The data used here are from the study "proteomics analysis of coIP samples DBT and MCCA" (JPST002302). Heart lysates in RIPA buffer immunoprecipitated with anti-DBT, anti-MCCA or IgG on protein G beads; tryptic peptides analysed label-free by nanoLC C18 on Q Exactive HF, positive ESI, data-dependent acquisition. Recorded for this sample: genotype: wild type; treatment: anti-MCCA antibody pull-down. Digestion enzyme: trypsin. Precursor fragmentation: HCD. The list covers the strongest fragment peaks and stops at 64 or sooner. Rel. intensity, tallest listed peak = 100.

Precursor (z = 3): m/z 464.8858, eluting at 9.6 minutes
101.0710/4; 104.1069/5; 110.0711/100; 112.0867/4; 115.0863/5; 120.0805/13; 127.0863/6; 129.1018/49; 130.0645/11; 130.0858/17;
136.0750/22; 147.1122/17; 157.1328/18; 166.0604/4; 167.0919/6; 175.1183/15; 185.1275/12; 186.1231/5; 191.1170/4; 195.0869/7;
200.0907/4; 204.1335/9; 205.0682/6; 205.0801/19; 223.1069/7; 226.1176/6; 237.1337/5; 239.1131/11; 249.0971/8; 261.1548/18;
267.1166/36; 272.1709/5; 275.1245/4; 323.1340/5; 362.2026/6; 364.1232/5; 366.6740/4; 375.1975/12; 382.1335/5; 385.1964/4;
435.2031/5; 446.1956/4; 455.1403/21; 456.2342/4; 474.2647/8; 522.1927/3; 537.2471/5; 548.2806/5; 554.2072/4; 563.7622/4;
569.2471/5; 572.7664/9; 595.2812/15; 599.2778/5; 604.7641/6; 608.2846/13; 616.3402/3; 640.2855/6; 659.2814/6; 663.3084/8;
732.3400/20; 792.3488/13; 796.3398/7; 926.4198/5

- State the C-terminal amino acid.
  Arginine, i.e. R.

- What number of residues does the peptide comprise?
  Length: 12 residues.

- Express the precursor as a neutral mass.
  Take the m/z, subtract 1.00728, multiply what remains by 3, and you get 1391.636 Da.

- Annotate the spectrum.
  175.1183 is y1+, 659.2814 is y5+, 796.3398 is y6+, 569.2471 is y9++, 604.7641 is y10++, 640.2855 is y11++, 185.1275 is b2+, 595.2812 is y5-CH4SO+, 732.3400 is y6-CH4SO+, 926.4198 is y8-CH4SO+, 537.2471 is y9-CH4SO++, 572.7664 is y10-CH4SO++, 608.2846 is y11-CH4SO++, 157.1328 is a2+, 110.0711 is Imm-H, 112.0867 is Imm-R-NH3, 120.0805 is Imm-F, 136.0750 is Imm-Y

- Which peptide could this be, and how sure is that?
  IAAFGHHSYSM(ox)R
Assignment confidence: 0.99
Also possible: none in contention

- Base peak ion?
  What appears at m/z 110.0711 is Imm-H, namely the immonium ion of histidine.